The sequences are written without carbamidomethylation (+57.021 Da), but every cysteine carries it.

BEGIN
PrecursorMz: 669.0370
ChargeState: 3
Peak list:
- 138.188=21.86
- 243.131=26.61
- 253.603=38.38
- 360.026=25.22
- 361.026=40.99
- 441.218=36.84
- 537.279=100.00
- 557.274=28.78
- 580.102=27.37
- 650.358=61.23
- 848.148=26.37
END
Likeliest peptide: ISCPVPSLLQFLLYAQR (prob. 60%)
Fragment assignments: 537.279: y4, 650.358: y5, 557.274: b5

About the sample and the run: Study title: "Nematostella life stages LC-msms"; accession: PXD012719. The sample was taken from Nematostella vectensis. Enzyme used for proteolysis: trypsin. These spectra were measured on Q Exactive. Fragments with a clear isotope pattern were recalculated as singly charged ions.